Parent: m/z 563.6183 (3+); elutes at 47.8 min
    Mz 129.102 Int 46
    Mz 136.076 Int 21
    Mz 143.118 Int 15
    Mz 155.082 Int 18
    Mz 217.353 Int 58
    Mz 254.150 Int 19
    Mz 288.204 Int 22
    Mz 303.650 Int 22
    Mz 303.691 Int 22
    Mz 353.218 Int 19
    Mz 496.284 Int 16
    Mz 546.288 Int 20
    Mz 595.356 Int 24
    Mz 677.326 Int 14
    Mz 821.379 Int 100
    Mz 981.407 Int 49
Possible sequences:
#1 NKPGVVLC[Carbamidomethyl]GSMEELR (prob. 99%)
Formula: C70H121N21O23S2 | Calculated monoisotopic mass: 1687.8386 Da | Precursor mass error: -3.2 ppm | Intensity explained: 62% | Protein: Sua5/YciO/YrdC/YwlC family protein (IGS65_001690, A0AAX1K366) | Taxon: Streptococcus mutans | Precursor neutral mass: 1687.833 Da | Order not fixed by the main ion series: N1-V5, G9-S10, L14-R15
Fragment ions:
internal PG	155.082
internal PGV	254.150
y2	288.204
internal PGVV	353.218
b5	496.284
y4	546.288
b6	595.356
y5	677.326
y7	821.379
y8	981.407

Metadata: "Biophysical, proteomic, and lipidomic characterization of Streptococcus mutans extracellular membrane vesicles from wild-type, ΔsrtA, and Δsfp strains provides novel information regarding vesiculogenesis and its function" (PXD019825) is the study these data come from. Species sampled: Streptococcus mutans serotype C. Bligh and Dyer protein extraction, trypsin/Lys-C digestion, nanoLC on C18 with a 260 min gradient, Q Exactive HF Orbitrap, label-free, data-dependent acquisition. The sample: material: cytoplasmic membrane; medium: Terleckyj defined medium; genotype: wild type. Digestion was done with trypsin. Acquired on Q Exactive HF.